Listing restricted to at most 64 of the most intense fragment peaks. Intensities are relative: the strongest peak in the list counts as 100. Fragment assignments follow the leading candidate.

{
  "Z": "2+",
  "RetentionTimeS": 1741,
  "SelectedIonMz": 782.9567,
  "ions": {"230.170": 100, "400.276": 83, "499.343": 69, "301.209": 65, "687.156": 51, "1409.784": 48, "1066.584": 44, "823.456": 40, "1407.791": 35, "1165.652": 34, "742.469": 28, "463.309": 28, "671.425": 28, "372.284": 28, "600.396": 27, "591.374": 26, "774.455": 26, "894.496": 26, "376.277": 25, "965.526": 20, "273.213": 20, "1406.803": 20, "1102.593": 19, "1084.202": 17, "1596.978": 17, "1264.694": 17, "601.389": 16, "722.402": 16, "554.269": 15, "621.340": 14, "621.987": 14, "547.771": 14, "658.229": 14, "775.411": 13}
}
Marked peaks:
376.277 → y1 +K[+229.1629]
463.309 → y2 +S
591.374 → y3 +Q
722.402 → y4 +M
823.456 → y5 +T
894.496 → y6 +A
965.526 → y7 +A
1066.584 → y8 +T
1165.652 → y9 +V
1264.694 → y10 +V
301.209 → b1 +[+229.1629]-A
400.276 → b2 +V
499.343 → b3 +V
600.396 → b4 +T
671.425 → b5 +A
742.469 → b6 +A
1102.593 → b9 +TMQ
273.213 → a1
372.284 → a2
774.455 → parent-NH3++
230.170 → intact tag
Candidate: [+229.1629]-AVVTAATMQSK[+229.1629] - 0.99
Modifications: a TMT 6/10/11-plex tag on the N-terminus and a TMT 6/10/11-plex tag on K11 | Elemental formula: C62[13C]8H123N15[15N]2O20S | Calculated monoisotopic mass: 1563.9060 Da | Backbone bonds with an ion: 10 of 10 | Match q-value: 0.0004 | Protein match: Metabotropic glutamate receptor 8 (Grm8, P47743) | Protein positions: 858-868 | Taxon: Mus musculus | Order not fixed by the main ion series: none

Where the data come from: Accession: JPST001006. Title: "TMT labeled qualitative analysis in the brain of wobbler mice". Source organism: Mus musculus. Sample conditions: material: brain; tmt mix: wobbler and wild type; fraction: 5. Digested with trypsin. Acquisition instrument: Q Exactive.